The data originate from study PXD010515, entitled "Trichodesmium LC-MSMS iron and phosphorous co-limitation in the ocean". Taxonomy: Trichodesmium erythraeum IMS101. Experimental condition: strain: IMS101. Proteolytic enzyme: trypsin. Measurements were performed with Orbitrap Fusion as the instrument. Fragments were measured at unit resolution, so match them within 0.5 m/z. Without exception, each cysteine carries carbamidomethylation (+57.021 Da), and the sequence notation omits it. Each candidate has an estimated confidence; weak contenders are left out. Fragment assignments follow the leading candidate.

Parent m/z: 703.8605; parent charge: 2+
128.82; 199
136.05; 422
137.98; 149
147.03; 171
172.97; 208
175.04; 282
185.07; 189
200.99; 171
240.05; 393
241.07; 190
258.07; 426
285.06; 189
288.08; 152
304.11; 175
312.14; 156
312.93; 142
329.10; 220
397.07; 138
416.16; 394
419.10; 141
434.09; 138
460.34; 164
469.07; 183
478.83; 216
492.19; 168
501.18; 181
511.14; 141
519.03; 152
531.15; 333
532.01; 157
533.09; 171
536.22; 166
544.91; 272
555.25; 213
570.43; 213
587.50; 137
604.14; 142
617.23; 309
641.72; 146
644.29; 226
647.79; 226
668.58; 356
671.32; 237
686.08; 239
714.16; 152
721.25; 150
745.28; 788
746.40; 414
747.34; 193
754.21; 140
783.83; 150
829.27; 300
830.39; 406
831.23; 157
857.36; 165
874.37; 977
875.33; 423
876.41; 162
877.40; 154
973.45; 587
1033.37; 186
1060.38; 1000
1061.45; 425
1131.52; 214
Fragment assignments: 288.08 y2 +LR, 416.16 y3 +Q, 531.15 y4 +D, 644.29 y5 +L, 745.28 y6 +T, 874.37 y7 +E, 973.45 y8 +V, 1060.38 y9 +S, 1131.52 y10 +A, 617.23 y11++ +T, 434.09 b5, 533.09 b6 +V, 857.36 y7-NH3, 258.07 b3-H2O, 329.10 b4-H2O, 147.03 a2, 175.04 y1 or b2, 532.01 y4 13C, 746.40 y6 13C, 875.33 y7 13C, 1061.45 y9 13C
Likeliest peptide: SSTASVETLDQLR, 99%
Calculated monoisotopic mass: 1405.7049 Da
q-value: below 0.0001
Source protein: Uncharacterized protein (Tery_0869, Q117Q0)
Residues: 592-604
Protein's organism: Trichodesmium erythraeum
Order not shown by the fragments: L12-R13